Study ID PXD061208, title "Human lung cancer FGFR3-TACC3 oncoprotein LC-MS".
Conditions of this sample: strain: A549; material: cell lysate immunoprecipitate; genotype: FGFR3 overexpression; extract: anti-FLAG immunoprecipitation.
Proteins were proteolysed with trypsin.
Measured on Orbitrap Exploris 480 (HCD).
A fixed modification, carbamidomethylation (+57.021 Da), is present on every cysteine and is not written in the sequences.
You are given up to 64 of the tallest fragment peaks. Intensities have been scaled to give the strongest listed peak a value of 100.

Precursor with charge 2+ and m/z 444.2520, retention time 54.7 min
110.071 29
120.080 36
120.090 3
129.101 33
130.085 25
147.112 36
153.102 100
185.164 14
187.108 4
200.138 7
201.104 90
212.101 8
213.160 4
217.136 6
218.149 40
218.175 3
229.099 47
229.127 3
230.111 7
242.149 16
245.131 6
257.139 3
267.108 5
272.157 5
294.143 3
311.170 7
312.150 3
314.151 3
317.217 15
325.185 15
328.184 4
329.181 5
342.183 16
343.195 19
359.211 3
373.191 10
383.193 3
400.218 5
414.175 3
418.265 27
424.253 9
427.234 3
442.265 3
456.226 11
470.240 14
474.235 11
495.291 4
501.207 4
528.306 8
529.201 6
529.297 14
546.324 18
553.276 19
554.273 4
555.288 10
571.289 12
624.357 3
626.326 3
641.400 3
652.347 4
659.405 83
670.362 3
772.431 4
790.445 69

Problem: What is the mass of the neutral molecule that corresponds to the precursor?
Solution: The expression (m/z − 1.00728) × 2 evaluates to 886.489 Da.

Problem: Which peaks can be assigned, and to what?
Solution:
147.112: y1
218.149: y2
317.217: y3
418.265: y4
546.324: y5
659.405: y6
790.445: y7
229.099: b2
342.183: b3
470.240: b4
571.289: b5
670.362: b6
129.101: y1-H2O
130.085: y1-NH3
200.138: y2-H2O
529.297: y5-NH3
641.400: y6-H2O
772.431: y7-H2O
553.276: b5-H2O
652.347: b6-H2O
201.104: a2
212.101: int QT-H2O
217.136: int ML-CO
230.111: int QT
242.149: int LQ
245.131: int ML
311.170: int QTV-H2O
325.185: int LQT-H2O
329.181: int QTV
343.195: int LQT
373.191: int MLQ
400.218: int QTVA
442.265: int LQTV
474.235: int MLQT

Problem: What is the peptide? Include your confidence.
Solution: PMLQTVAK
ID confidence: very high

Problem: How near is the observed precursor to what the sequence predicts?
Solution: Expected m/z 444.2546; deviation -5.8 ppm.

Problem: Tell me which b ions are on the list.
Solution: b2, b3, b4, b5 and b6.

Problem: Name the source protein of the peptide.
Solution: Myosin light polypeptide 6 (MYL6, P60660), residues 72 to 79.

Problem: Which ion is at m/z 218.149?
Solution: Ion: y2. m/z: 218.149. Corresponds to the last 2 residues (AK), charge 1+.